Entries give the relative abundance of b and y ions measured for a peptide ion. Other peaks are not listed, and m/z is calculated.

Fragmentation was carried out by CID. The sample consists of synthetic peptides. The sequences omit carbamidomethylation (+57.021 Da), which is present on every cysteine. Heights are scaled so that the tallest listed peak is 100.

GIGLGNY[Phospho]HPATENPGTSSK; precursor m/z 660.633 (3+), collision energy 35
(211.616 2) y4++
(228.134 5) b3+
(341.218 5) b4+
(398.240 1) b5+
(530.734 1) b10++
(544.765 8) y11++
(576.299 4) y6+
(581.258 1) b11++
(613.294 1) y12++
(645.779 4) b12++
(690.342 3) y7+
(702.801 2) b13++
(734.809 6) y13++
(791.830 9) y14++
(820.341 100) y15++
(876.883 15) y16++
(892.371 3) b8+
(905.394 70) y17++
(920.432 2) y9+
(1088.522 2) y11+

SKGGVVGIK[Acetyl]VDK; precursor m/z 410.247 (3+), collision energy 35
(147.113 8) y1+
(215.126 3) b5++
(216.134 11) b2+
(262.140 24) y2+
(264.661 40) b6++
(266.160 12) y4++
(293.171 13) b7++
(322.703 20) y5++
(349.713 31) b8++
(351.213 100) y6++
(361.208 41) y3+
(400.747 62) y7++
(429.246 52) b5+
(434.766 46) b9++
(450.282 1) y8++
(478.792 2) y9++
(484.300 26) b10++
(507.303 7) y10++
(528.314 56) b6+
(531.314 71) y4+
(541.814 38) b11++
(571.351 8) y11++
(585.336 31) b7+
(644.398 16) y5+
(698.420 9) b8+
(701.419 79) y6+
(800.488 1) y7+
(868.525 3) b9+

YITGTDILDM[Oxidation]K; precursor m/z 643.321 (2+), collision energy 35
(277.155 20) b2+
(294.148 9) y2+
(378.202 7) b3+
(409.175 11) y3+
(454.723 1) y8++
(505.247 18) y9++
(522.259 11) y4+
(536.271 3) b5+
(561.789 3) y10++
(635.343 24) y5+
(750.370 10) y6+
(764.383 5) b7+
(851.418 6) y7+
(877.467 7) b8+
(908.439 20) y8+
(992.494 10) b9+
(1009.487 100) y9+
(1122.571 1) y10+
(1139.529 2) b10+

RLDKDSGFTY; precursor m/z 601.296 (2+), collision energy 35
(182.081 8) y1+
(270.192 8) b2+
(283.129 50) y2+
(358.190 3) b6++
(385.219 47) b3+
(386.701 8) b7++
(409.190 6) y7++
(430.197 8) y3+
(460.235 25) b8++
(510.759 56) b9++
(513.314 19) b4+
(574.251 14) y5+
(628.341 69) b5+
(715.373 14) b6+
(772.395 25) b7+
(817.373 17) y7+
(919.463 100) b8+
(932.400 3) y8+
(1020.511 3) b9+
(1045.484 3) y9+

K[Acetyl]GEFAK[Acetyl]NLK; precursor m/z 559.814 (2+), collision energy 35
(228.134 43) b2+
(260.197 13) y2+
(272.676 1) y4++
(288.145 3) b5++
(357.177 66) b3+
(373.198 4) b6++
(374.240 33) y3+
(381.729 3) y6++
(430.219 5) b7++
(446.250 15) y7++
(474.761 11) y8++
(486.761 10) b8++
(504.245 31) b4+
(544.345 52) y4+
(575.282 13) b5+
(615.382 61) y5+
(745.388 23) b6+
(762.451 100) y6+
(859.431 11) b7+
(891.493 51) y7+
(948.515 49) y8+
(972.515 20) b8+

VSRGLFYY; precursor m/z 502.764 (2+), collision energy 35
(182.081 58) y1+
(343.209 3) b3+
(345.145 49) y2+
(400.230 1) b4+
(412.227 78) b7++
(453.229 2) y7++
(492.213 11) y3+
(513.314 17) b5+
(660.383 55) b6+
(662.318 6) y5+
(818.420 3) y6+
(823.446 100) b7+
(905.452 2) y7+